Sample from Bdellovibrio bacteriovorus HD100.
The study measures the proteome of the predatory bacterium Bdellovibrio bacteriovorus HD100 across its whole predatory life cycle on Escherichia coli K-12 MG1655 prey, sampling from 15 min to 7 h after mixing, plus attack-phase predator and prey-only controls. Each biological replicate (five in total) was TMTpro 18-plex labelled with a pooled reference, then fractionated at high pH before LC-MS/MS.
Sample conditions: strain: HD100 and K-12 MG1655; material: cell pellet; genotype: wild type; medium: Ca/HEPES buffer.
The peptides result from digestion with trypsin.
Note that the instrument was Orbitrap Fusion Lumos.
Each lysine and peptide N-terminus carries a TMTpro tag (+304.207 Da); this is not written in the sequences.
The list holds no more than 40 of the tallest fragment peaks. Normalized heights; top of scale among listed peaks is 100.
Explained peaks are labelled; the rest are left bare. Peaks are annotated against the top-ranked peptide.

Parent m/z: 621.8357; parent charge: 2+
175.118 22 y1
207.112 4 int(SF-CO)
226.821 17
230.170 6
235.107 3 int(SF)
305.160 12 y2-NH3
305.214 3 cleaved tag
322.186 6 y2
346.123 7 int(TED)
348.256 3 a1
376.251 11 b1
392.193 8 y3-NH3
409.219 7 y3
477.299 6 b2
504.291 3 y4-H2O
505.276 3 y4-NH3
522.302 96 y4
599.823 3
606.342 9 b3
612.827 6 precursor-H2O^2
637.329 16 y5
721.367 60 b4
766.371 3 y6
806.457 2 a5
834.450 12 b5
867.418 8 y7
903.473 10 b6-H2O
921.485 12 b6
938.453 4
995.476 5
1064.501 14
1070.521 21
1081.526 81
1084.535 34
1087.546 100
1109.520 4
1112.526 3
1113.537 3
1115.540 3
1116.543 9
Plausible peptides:
- ATEDLSFR (99%)
Modifications: only the fixed ones
Monoisotopic mass: 1241.6577 Da
Backbone bonds with an ion: 7 of 7
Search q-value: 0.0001
Protein: Porin (Bd0459, Q6MQK7)
Organism: Bdellovibrio bacteriovorus
Neutral mass: 1241.657 Da
Stretches of unproven order: none